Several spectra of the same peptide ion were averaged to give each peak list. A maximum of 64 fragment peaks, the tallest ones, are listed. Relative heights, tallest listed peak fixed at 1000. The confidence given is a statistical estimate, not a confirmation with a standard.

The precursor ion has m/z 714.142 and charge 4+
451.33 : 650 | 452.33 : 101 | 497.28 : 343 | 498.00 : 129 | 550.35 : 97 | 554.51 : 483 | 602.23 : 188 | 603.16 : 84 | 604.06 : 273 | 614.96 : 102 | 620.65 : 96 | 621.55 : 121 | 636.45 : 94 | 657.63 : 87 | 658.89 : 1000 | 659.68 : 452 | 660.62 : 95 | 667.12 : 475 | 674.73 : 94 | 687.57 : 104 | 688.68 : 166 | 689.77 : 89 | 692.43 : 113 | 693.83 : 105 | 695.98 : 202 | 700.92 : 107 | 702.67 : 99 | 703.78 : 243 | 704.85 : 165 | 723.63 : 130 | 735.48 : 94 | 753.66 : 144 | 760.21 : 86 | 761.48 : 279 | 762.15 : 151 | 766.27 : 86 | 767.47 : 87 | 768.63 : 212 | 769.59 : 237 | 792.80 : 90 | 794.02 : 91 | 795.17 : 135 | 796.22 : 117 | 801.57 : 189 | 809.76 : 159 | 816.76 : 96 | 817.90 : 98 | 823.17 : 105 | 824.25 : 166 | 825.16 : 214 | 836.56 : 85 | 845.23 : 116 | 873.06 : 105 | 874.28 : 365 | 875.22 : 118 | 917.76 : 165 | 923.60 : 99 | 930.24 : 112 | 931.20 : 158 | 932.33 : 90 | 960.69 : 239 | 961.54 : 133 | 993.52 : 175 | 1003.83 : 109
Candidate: (itraq8)-M(ox)LAVLEQNILW(ox)VNPDC(cam)GLK(itraq8) (confident)
PTMs: an iTRAQ 8-plex tag on the N-terminus, oxidation on M1, oxidation on W11, carbamidomethylation on C16 and an iTRAQ 8-plex tag on K19 | Calculated mass: 2852.5390 Da | Residues whose order the peaks leave open: M1-A3, E6-N8, W11-V12, P14-C16, G17-L18
Marked peaks:
451.33 : 650 y1 | 452.33 : 101 none | 497.28 : 343 y6^2+ | 498.00 : 129 none | 550.35 : 97 none | 554.51 : 483 y7^2+ | 602.23 : 188 none | 603.16 : 84 none | 604.06 : 273 none | 614.96 : 102 none | 620.65 : 96 none | 621.55 : 121 y3 | 636.45 : 94 b3 | 657.63 : 87 none | 658.89 : 1000 none | 659.68 : 452 none | 660.62 : 95 none | 667.12 : 475 b9^2+ | 674.73 : 94 none | 687.57 : 104 none | 688.68 : 166 none | 689.77 : 89 none | 692.43 : 113 none | 693.83 : 105 none | 695.98 : 202 none | 700.92 : 107 none | 702.67 : 99 none | 703.78 : 243 none | 704.85 : 165 none | 723.63 : 130 b10^2+ | 735.48 : 94 b4 | 753.66 : 144 none | 760.21 : 86 none | 761.48 : 279 y10^2+ | 762.15 : 151 none | 766.27 : 86 none | 767.47 : 87 none | 768.63 : 212 none | 769.59 : 237 none | 792.80 : 90 none | 794.02 : 91 none | 795.17 : 135 none | 796.22 : 117 none | 801.57 : 189 none | 809.76 : 159 none | 816.76 : 96 none | 817.90 : 98 y11^2+ | 823.17 : 105 none | 824.25 : 166 none | 825.16 : 214 none | 836.56 : 85 none | 845.23 : 116 none | 873.06 : 105 none | 874.28 : 365 b12^2+ | 875.22 : 118 none | 917.76 : 165 none | 923.60 : 99 none | 930.24 : 112 none | 931.20 : 158 b13^2+ | 932.33 : 90 none | 960.69 : 239 none | 961.54 : 133 none | 993.52 : 175 y6 | 1003.83 : 109 y14^2+

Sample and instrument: Organism: Arabidopsis thaliana. The peptide ions were fragmented by CID. Fragment tolerance: 0.5 m/z.